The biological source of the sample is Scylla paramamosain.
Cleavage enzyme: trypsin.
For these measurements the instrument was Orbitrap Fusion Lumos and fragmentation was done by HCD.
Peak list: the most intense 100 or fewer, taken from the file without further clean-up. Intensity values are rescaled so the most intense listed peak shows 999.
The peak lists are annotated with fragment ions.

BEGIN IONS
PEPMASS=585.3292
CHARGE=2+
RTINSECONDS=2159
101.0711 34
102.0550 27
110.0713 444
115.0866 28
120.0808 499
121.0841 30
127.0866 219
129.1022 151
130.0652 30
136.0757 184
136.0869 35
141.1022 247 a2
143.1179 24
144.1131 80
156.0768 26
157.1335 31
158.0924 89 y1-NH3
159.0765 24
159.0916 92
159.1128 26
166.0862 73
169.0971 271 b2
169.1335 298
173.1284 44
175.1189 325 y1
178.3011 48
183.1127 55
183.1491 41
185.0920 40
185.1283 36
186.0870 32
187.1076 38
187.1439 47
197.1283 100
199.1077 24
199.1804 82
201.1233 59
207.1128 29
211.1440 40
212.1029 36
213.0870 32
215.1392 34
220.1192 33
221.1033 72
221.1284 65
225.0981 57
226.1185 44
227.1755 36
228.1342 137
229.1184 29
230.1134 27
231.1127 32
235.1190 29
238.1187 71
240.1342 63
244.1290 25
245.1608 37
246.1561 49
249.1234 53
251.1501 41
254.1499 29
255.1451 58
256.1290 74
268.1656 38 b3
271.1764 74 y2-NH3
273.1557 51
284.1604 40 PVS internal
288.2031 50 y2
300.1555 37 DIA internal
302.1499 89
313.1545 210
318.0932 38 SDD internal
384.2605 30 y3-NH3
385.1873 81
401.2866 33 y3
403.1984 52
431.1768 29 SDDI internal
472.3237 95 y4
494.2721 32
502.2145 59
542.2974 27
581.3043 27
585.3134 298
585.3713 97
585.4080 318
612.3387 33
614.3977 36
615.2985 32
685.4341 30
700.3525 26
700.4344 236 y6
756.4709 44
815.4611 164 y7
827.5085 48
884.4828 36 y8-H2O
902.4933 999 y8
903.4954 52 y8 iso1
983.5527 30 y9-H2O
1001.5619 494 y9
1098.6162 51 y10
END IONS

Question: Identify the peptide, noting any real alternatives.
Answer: APVSDDIALIR, probability 0.99